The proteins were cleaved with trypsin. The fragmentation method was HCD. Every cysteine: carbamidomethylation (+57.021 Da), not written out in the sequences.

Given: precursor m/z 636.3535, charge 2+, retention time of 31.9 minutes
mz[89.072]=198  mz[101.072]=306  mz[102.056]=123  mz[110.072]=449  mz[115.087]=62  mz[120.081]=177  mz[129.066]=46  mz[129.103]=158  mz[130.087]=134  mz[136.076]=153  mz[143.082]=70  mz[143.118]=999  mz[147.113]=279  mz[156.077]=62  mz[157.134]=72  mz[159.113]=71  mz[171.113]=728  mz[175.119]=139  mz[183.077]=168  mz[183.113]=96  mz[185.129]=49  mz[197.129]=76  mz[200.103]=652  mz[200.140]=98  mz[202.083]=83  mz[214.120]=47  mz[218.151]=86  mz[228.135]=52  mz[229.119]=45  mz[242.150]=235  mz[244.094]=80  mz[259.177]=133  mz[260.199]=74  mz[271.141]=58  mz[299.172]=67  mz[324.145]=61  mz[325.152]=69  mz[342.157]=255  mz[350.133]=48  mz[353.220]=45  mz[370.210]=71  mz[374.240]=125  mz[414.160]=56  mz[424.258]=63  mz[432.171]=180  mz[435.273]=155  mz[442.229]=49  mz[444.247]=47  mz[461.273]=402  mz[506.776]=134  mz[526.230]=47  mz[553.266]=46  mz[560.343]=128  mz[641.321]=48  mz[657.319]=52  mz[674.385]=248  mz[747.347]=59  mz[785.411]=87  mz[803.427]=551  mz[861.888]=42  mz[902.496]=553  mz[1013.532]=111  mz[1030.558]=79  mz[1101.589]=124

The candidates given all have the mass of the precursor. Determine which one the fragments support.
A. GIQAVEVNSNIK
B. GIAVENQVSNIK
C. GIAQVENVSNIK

The answer is GIAQVENVSNIK, option C. The matched b and y ions number 11 for A, 9 for B and 13 for C.

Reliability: 99%
Fragment assignments: 143.118: a2, 171.113: b2, 200.103: int AQ, 902.496: y8, 803.427: y7, 461.273: y4, 101.072: immonium Q, 147.113: y1, 674.385: y6, 242.150: b3, 129.103: y1-H2O, 130.087: y1-NH3, 506.776: y9-H2O++, 560.343: y5, 374.240: y3, 1101.589: y10, 102.056: immonium E, 1013.532: y9-NH3, 200.140: int QV-CO, 785.411: y7-H2O, 202.083: int SN, 244.094: int EN, 1030.558: y9, 260.199: y2, 157.134: int IA-CO, 370.210: b4, 299.172: int AQV, 228.135: int QV, 185.129: int IA, 442.229: int VENV, 214.120: int NV, 444.247: y4-NH3, 229.119: int VE